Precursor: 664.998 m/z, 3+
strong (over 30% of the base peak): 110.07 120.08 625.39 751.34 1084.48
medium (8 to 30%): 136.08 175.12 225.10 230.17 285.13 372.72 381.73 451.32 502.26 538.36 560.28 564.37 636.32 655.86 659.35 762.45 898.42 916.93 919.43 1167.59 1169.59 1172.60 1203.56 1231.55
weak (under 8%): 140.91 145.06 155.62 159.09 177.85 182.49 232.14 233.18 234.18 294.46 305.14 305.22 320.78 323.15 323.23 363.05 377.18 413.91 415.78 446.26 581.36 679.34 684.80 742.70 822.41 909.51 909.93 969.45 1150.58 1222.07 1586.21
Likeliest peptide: (+304.21)-SEDDFADFHSSK(+304.21) (very high)
Modifications: a TMTpro tag on the N-terminus and a TMTpro tag on K12
Chemical formula: C75[13C]14H131N17[15N]4O30
Explained intensity: 64%
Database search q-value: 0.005
Observed mass: 1991.972 Da
Residues the ladder does not order: S1-D3
Fragment ions: 110.07 Imm-H, 120.08 Imm-F, 225.10 HS internal, 285.13 FH internal, 305.22 intact tag, 372.72 y4-H2O++, 381.73 y4++, 446.26 y5-H2O++, 451.32 y1, 538.36 y2, 625.39 y3, 636.32 b3, 679.34 y9++, 684.80 b9++, 751.34 b4, 762.45 y4, 898.42 b5, 909.51 y5, 969.45 b6, 1084.48 b7, 1203.56 a8, 1231.55 b8

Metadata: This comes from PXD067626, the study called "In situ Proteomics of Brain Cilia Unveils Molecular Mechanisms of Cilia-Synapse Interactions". This sample is of Mus musculus origin. Sample conditions: extract: streptavidin-enriched biotinylated proteins; fraction: fraction 3. Enzyme: trypsin. Fragmentation method: HCD.